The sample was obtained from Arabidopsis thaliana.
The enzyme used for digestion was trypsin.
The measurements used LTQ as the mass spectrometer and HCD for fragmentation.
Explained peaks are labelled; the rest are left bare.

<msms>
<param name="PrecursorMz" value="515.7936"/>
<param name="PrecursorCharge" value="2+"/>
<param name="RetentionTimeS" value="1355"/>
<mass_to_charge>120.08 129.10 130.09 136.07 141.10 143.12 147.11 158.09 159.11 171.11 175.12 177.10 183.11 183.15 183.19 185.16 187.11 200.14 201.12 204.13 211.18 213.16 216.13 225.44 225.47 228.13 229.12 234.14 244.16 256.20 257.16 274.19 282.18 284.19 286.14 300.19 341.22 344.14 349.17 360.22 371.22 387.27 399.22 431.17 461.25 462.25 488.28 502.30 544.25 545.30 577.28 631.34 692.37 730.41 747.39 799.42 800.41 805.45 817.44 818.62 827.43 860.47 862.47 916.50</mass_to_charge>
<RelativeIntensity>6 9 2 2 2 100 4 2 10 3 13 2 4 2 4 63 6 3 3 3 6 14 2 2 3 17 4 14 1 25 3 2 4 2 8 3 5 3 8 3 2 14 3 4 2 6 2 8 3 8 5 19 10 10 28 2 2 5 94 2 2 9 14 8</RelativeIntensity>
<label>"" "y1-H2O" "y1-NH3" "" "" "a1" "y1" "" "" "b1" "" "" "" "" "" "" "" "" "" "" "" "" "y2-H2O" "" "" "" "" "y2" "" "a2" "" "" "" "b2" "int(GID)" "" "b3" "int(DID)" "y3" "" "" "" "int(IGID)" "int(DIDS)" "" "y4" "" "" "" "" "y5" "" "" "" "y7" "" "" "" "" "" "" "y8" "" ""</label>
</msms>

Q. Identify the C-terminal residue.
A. Residue: lysine (K).

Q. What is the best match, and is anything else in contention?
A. (cam)-IIGIDIDSK
Confidence: 0.90

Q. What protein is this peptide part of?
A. Alcohol dehydrogenase class-3 (ADH2, Q96533), residues 222 to 230 (not unique: other genes encoding it, 3).

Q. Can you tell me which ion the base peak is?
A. The peak at m/z 143.12 is the ion a1, which here means the first residue (I), charge 1+, minus CO.